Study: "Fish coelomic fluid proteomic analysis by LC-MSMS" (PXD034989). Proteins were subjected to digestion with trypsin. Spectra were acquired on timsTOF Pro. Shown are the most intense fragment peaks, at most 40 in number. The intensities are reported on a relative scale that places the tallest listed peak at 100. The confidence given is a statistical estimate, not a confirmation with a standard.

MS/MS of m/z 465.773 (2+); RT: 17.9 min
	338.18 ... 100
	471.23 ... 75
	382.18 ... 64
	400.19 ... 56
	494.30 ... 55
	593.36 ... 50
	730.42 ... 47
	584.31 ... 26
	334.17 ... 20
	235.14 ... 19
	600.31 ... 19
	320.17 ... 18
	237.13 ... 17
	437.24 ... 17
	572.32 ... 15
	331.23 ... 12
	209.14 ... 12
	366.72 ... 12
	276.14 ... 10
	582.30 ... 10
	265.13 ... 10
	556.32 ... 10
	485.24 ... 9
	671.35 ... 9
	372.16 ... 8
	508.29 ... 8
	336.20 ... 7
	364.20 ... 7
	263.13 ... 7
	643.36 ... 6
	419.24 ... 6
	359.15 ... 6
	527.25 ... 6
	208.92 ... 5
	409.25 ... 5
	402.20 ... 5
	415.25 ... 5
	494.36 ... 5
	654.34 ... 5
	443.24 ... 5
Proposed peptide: SLHVYALK
Confidence in the match: 99%
Chemical formula: C44H71N11O11; Calculated monoisotopic mass: 929.5335 Da; Bonds covered: 5 of 7; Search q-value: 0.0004; Stretches of unproven order: S1-L2, L7-K8
Peaks accounted for: b3 338.18 | int HVYA 471.23 | int HVY 400.19 | y4 494.30 | y5 593.36 | y6 730.42 | int VYA 334.17 | b5 600.31 | b3-H2O 320.17 | int HV 237.13 | b4 437.24 | a5 572.32 | y3 331.23 | b5-H2O 582.30 | b6 671.35 | a6 643.36 | b4-H2O 419.24 | a4 409.25